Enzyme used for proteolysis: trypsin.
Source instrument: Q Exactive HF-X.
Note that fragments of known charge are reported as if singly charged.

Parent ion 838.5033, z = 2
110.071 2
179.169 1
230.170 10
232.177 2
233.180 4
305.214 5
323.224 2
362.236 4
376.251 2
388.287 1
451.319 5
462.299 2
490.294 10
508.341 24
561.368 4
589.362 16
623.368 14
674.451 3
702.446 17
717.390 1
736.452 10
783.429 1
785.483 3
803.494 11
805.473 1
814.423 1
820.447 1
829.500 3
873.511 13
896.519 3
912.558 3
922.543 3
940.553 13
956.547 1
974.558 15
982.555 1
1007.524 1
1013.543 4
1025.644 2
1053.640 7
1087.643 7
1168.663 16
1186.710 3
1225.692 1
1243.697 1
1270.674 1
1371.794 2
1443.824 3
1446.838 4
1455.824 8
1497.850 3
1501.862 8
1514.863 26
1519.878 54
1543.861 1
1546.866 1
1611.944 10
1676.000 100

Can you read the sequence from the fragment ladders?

The precursor m/z of 838.5033 at charge 2+ translates to a neutral mass of 1674.992 Da.

For the y series, read from the C-terminus and start from water plus a proton (19.018):
y1 451.319: +432.301 = K(+304.21)
y2 508.341: +57.022 = G
y3 623.368: +115.027 = a mass that would fit D
y4 736.452: +113.084 = L/I
y5 873.511: +137.059 = H
y6 974.558: +101.047 = T
y7 1087.643: +113.085 = L/I
y8 1186.710: +99.067 = V
From the last y ion to the intact peptide (MH+): 489.29 = possibly A + N, or G + Q, after taking off the terminal +304.21

In the b series, reading runs from the N-terminus and begins at a proton (1.007):
b1 362.236: +361.229 = G with the terminal +304.21
b2 490.294: +128.058 = Q
b3 589.362: +99.068 = V
b4 702.446: +113.084 = L/I
b5 803.494: +101.048 = T
b6 940.553: +137.059 = H
b7 1053.640: +113.087 = L/I
b8 1168.663: +115.023 = a mass that would fit D
b9 1225.692: +57.029 = G
Subtract the last b ion from the whole peptide (MH+, less water): 432.30 = K(+304.21)

Reading, N- to C-terminus: (tmtpro)-GQVLTHL[115.023]GK(tmtpro) (unresolved stretches are given as masses). Leu and Ile weigh the same, so both are written L.

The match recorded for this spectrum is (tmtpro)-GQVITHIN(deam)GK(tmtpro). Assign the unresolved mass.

115.023: N(deam), 115.027 by calculation
Whole peptide: calculated 1674.991 Da, measured 1674.992.

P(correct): 0.99
Assignments: imm. H (110.071) | whole tag (305.214) | b1 (362.236) | y1 (451.319) | a2 (462.299) | b2 (490.294) | y2 (508.341) | a3 (561.368) | b3 (589.362) | y3 (623.368) | a4 (674.451) | b4 (702.446) | y4 (736.452) | b5-H2O (785.483) | b5 (803.494) | precursor-H2O 2+ (829.500) | y5 (873.511) | a6 (912.558) | b6-H2O (922.543) | b6 (940.553) | y6-H2O (956.547) | y6 (974.558) | a7 (1025.644) | b7 (1053.640) | y7 (1087.643) | b8 (1168.663) | y8 (1186.710) | b9 (1225.692) | precursor (1676.000)